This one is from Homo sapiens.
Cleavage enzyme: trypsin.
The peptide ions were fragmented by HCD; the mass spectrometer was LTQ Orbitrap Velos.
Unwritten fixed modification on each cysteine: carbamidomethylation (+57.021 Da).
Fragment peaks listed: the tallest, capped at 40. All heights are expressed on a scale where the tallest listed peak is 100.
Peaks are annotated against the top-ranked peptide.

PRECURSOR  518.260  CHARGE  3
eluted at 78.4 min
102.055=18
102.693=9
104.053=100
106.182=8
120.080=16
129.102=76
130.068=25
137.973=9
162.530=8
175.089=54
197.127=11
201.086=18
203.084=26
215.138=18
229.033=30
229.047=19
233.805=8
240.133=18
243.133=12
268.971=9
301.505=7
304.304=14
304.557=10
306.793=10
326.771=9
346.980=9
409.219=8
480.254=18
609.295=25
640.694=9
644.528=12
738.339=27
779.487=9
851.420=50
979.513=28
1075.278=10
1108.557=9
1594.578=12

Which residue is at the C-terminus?
Arginine, symbol R.

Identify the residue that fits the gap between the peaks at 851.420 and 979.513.
Here the gap is 128.093, a match for lysine (K) with its residue mass of 128.095.

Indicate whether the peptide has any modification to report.
No modification to report.

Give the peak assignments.
104.05 imm M
175.09 a_2
851.42 y_7
979.51 y_8
738.34 y_6
203.08 b_2
609.30 y_5
102.06 imm E
215.14 internal-EL-CO
201.09 internal-AE
480.25 y_4
120.08 imm F
243.13 internal-EL
1108.56 y_9
409.22 y_3

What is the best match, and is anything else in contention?
  MAELEKLEEAFSR [firm, 99%]

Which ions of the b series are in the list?
b2.